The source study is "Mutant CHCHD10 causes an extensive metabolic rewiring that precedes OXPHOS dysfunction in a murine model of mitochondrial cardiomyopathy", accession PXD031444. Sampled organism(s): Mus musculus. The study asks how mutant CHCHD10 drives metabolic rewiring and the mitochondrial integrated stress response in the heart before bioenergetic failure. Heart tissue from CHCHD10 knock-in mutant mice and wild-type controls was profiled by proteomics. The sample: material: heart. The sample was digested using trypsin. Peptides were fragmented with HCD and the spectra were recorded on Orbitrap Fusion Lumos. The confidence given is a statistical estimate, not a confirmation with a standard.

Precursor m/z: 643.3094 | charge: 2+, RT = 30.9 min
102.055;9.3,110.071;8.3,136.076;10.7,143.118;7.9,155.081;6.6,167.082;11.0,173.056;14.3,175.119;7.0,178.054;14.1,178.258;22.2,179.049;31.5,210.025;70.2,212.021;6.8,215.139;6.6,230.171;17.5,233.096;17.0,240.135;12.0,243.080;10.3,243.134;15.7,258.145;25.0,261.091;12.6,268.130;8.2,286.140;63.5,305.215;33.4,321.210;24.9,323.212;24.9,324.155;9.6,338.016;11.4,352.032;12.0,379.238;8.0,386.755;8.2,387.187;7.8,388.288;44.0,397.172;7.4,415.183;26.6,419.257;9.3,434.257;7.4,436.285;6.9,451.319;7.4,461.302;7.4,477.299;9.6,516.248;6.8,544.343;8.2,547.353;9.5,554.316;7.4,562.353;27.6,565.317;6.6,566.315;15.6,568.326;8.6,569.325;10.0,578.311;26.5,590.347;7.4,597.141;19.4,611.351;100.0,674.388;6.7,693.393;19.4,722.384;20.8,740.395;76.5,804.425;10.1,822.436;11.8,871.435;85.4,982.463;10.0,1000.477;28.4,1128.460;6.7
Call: DGLEMEK(+304.21)C(+57.02) 99%
Mods: a TMTpro tag on K7 and carbamidomethylation on C8
Molecular formula: C46[13C]7H89N11[15N]2O19S2
Monoisotopic mass: 1284.6015 Da
Precursor error: +2.2 ppm
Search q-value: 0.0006
Source protein: Translationally-controlled tumor protein (Tpt1, P63028)
Protein's organism: Mus musculus
Residues the ladder does not order: D1-G2
Peak identities: 102.055 -> imm(E) | 173.056 -> b(2) | 179.049 -> y(1) | 215.139 -> int(LE-CO) | 233.096 -> int(EM-CO) | 243.080 -> int(EM-H2O) | 243.134 -> int(LE) | 258.145 -> a(3) | 261.091 -> int(EM) | 268.130 -> b(3)-H2O | 286.140 -> b(3) | 305.215 -> cleaved tag | 387.187 -> a(4) | 397.172 -> b(4)-H2O | 415.183 -> b(4) | 544.343 -> int(EK(+304.21)-H2O) | 562.353 -> int(EK(+304.21)) | 611.351 -> y(2) | 693.393 -> int(MEK(+304.21)) | 722.384 -> y(3)-H2O | 740.395 -> y(3) | 822.436 -> int(EMEK(+304.21)) | 871.435 -> y(4) | 982.463 -> y(5)-H2O | 1000.477 -> y(5)